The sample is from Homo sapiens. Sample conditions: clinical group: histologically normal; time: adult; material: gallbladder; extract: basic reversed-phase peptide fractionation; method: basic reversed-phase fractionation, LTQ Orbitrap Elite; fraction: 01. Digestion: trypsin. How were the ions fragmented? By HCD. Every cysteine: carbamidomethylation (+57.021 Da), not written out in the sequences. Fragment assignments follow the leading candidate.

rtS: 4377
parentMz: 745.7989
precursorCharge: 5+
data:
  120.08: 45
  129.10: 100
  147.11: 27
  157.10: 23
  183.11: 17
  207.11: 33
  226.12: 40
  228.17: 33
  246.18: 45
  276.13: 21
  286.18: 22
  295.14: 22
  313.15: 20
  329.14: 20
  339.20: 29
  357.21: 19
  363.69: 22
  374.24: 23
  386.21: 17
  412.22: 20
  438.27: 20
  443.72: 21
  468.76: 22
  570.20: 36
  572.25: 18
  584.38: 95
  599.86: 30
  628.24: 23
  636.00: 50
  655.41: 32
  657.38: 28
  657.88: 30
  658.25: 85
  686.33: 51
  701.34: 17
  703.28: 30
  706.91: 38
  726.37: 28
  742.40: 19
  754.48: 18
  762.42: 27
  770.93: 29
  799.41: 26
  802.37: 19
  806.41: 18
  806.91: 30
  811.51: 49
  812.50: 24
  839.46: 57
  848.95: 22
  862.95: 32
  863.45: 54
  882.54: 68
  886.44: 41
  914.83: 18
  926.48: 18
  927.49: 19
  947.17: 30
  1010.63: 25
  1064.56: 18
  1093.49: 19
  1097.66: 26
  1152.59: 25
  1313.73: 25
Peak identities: [(120.08, "imm. F"), (129.10, "y1-H2O"), (147.11, "y1"), (157.10, "int. GV"), (226.12, "int. PQ"), (228.17, "b2"), (246.18, "y2"), (276.13, "int. FQ"), (295.14, "int. PQS-H2O"), (313.15, "int. PQS"), (339.20, "int. LPQ"), (357.21, "y3-NH3"), (374.24, "y3"), (438.27, "int. PLQV"), (443.72, "b9++"), (584.38, "y5"), (599.86, "y12++"), (655.41, "y6"), (657.38, "y13++"), (657.88, "y13++ 13C"), (686.33, "b7"), (706.91, "y14++"), (754.48, "y7"), (762.42, "y15-NH3++"), (770.93, "y15++"), (799.41, "b8"), (806.41, "b16++"), (806.91, "b16++ 13C"), (862.95, "b17++"), (863.45, "b17++ 13C"), (882.54, "y9"), (886.44, "b9"), (1010.63, "y10"), (1097.66, "y11"), (1313.73, "y13")]
Putative peptide: VKCSGPGLSPGMVRANLPQSFQVDTSKAGVAPLQVK via the M+1 peak - 0.85
Modifications: only the fixed ones
Monoisotopic mass: 3722.9600 Da
Source protein: Filamin-A (FLNA, P21333)
Neutral mass: 3723.958 Da (M+1 peak)